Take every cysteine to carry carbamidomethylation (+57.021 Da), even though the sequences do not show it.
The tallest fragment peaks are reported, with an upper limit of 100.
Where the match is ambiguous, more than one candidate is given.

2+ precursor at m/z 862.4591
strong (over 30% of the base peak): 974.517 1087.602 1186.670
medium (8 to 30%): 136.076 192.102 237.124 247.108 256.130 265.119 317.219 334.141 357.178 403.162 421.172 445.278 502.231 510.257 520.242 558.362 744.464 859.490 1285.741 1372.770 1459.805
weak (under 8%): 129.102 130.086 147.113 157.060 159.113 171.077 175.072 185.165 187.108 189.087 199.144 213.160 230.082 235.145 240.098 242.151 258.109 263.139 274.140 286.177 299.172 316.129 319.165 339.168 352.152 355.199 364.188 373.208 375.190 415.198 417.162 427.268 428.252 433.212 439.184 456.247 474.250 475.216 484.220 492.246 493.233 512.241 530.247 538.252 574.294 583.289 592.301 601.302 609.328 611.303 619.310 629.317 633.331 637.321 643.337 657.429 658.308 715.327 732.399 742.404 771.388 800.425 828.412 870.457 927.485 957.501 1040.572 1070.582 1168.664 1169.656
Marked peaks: 129.102 (y1-H2O+), 130.086 (y1-NH3+), 136.076 (imm(Y)), 147.113 (y1+), 157.060 (internal SS-H2O), 159.113 (internal SV-CO), 171.077 (internal TS-H2O), 175.072 (internal SS), 185.165 (internal VI-CO), 187.108 (internal SV), 189.087 (internal TS), 199.144 (internal VV), 213.160 (internal VI), 237.124 (a2+), 242.151 (internal IQ), 247.108 (b2-H2O+), 256.130 (internal SSV-H2O), 265.119 (b2+), 274.140 (internal SSV), 286.177 (internal SVV), 299.172 (internal IQG), 317.219 (y3+), 334.141 (b3-H2O+), 352.152 (b3+), 373.208 (internal SSVV), 375.190 (internal TSSV), 417.162 (internal DDSV), 421.172 (b4-H2O+), 427.268 (y4-H2O+), 428.252 (y4-NH3+), 439.184 (b4+), 445.278 (y4+), 510.257 (a5+), 520.242 (b5-H2O+), 538.252 (b5+), 558.362 (y5+), 609.328 (a6+), 619.310 (b6-H2O+), 637.321 (b6+), 657.429 (y6+), 732.399 (b7-H2O+), 744.464 (y7+), 859.490 (y8+), 974.517 (y9+), 1070.582 (y10-NH3+), 1087.602 (y10+), 1168.664 (y11-H2O+), 1186.670 (y11+), 1285.741 (y12+), 1372.770 (y13+), 1459.805 (y14+)
Sequence: YTSSVVIDDSVIQGIK, probability 0.99
PTMs: none | Formula: C76H126N18O27 | Calculated mass: 1722.9040 Da | Precursor error: -0.2 ppm | Intensity explained: 80% | Bonds covered: 13 of 15 | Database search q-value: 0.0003 | From protein: Acetate kinase (ackA, A0ABD0BSG2) | Location: 99-114 | Protein's organism: Enterobacter cloacae | Order not shown by the fragments: Y1-T2, G14-I15

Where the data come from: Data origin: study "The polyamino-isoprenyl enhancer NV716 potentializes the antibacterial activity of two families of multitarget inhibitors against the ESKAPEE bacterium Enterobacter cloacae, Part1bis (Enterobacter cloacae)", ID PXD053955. Species of origin: Enterobacter cloacae. Experimental condition: strain: ATCC 23355; material: cell lysate; extract: streptavidin enrichment of click-labelled proteins. The proteins had been digested by trypsin. MS instrument: Q Exactive Plus. The peak lists were processed by MaxQuant, which moves fragments of known charge to their 1+ m/z.